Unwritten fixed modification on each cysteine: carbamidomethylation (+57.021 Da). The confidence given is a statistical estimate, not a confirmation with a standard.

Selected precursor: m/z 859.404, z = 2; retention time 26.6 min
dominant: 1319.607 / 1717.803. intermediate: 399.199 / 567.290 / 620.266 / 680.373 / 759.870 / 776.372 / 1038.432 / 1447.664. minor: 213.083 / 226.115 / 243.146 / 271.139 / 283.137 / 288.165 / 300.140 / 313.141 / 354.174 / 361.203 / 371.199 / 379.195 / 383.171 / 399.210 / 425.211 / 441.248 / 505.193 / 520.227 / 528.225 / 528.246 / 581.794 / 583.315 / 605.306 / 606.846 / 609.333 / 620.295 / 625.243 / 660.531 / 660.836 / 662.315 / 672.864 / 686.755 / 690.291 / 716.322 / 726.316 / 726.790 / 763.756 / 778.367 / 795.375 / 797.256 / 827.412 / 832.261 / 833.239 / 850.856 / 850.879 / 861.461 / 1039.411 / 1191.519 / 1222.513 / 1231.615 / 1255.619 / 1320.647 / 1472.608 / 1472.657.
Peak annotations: 776.372 [y7], 1038.432 [y9], 1319.607 [y12], 1447.664 [y13], 795.375 [y15 2+], 271.139 [b4], 399.199 [b5], 567.290 [b7], 680.373 [b8], 1472.657 [b15], 778.367 [b9-NH3], 243.146 [a4], 1717.803 [p]
Assignment: AGAAQPAIDM(ox)GVEMNAR
Match confidence: almost certain
Calculated mass: 1716.7923 Da
Bonds covered: 7 of 16
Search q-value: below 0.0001
Taxon: Caulobacter vibrioides
Measured neutral mass: 1716.793 Da
Residues the ladder does not order: A1-G2, P6-A7, D9-M10, G11-N15, A16-R17

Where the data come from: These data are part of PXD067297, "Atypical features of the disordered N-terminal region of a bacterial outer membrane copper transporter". In terms of species, the sample is from Caulobacter vibrioides NA1000. Recorded for this sample: strain: NA1000; medium: PYE. Digestion enzyme: trypsin. Tandem mass spectra were obtained on timsTOF Pro.